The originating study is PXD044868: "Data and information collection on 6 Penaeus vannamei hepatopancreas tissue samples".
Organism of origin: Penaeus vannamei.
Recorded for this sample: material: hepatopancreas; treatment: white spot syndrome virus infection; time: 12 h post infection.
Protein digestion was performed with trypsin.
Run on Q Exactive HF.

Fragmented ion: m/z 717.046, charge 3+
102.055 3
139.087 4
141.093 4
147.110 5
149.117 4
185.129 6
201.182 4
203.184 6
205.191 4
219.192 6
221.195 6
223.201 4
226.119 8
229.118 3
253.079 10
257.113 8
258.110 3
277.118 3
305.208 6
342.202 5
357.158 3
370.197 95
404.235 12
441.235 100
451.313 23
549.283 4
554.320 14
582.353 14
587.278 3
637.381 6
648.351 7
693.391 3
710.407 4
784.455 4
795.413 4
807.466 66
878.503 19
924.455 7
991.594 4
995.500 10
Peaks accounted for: 451.313 [y1+], 637.381 [y3+], 784.455 [y4+], 549.283 [b2+], 648.351 [b3+], 795.413 [b4+], 924.455 [b5+], 995.500 [b6+], 102.055 [imm E]
ID: [iTRAQ8plex]-N[Deamidated]EVFEALQEFGEK[iTRAQ8plex] [90%]
Mods: an iTRAQ 8-plex tag on the N-terminus, deamidation on N1 and an iTRAQ 8-plex tag on K13; Theoretical neutral mass: 2148.1200 Da; Intensity explained: 13%; Backbone bonds with an ion: 8 of 12; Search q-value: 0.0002